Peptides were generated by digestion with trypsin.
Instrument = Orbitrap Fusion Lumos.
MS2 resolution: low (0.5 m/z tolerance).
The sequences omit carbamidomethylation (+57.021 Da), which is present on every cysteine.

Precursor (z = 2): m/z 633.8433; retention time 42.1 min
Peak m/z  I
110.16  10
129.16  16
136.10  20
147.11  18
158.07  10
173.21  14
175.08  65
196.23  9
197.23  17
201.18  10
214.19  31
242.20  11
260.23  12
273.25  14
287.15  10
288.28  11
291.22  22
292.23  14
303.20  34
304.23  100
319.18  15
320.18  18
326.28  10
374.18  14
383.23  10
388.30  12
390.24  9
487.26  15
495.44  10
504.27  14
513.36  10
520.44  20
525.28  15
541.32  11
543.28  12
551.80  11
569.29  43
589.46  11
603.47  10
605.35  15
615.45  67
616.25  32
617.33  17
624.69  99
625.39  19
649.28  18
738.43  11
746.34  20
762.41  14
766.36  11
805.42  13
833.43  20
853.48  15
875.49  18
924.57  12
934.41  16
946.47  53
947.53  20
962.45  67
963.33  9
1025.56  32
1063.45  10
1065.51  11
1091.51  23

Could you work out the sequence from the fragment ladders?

Taking the precursor at m/z 633.8433 with its charge of 2+, we get a neutral mass of 1265.672 Da.

y ladder (C-terminus first), start = water + proton (19.018):
y1 147.11: +128.09 = K/Q
y2 260.23: +113.12 = L/I
y3 388.30: +128.07 = K/Q
y4 525.28: +136.98 = H
y6 738.43: +213.15 = a gap (could be G + R, or N + V, in either order)
y7 853.48: +115.05 = D
y8 924.57: +71.09 = A
y9 1025.56: +100.99 = T
The gap from the last y ion to the whole peptide (MH+) is 241.12, which corresponds to a gap (could be K/Q + L/I, in either order)

From these steps alone: [241.12]TAD[213.15]H(K/Q)L(K/Q). L is written for L/I.

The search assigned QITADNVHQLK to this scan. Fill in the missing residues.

The gap of 241.12 is QI, calculated 241.143.
The gap of 213.15 is NV, calculated 213.111.
Its calculated mass is 1265.673 Da, and the precursor gives 1265.672.

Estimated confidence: 99%
Marked peaks: y1 +K (147.11), y2 +L (260.23), y3 +Q (388.30), y4 +H (525.28), y6 +NV (738.43), y7 +D (853.48), y8 +A (924.57), y9 +T (1025.56), y9++ (513.36), b2 +QI (242.20), y1-H2O (129.16), b3-NH3 (326.28), a2 (214.19), H immonium (110.16)